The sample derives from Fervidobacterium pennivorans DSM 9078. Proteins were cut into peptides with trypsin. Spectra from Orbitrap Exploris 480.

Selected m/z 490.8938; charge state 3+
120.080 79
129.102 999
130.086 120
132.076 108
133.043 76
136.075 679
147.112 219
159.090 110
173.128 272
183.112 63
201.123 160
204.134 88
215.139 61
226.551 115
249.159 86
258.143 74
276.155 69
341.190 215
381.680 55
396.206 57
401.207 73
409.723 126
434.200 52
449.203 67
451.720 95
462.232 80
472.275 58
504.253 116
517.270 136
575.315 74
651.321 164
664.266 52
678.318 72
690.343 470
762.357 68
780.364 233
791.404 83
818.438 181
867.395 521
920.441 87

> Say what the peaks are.
y1 +K = 147.11 | y2 +E = 276.16 | y5 +C[Carbamidomethyl]KN = 678.32 | y6 +L = 791.40 | y6(2+) = 396.21 | y7 +E = 920.44 | y8(2+) +L = 517.27 | y1-18 = 129.10 | y1-17 = 130.09 | y2-18 = 258.14 | y7-18(2+) = 451.72 | immonium C(cam) = 133.04 | immonium Y = 136.08

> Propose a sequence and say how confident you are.
NC[Carbamidomethyl]YLELC[Carbamidomethyl]KNEK
Conf.: confident
Other candidates: none found
Likely co-fragmented peptide: YKDLWEK, 2+, precursor 491.25. Ions: y3 = 462.23 | y4 = 575.32 | y5 = 690.34 | y6 = 818.44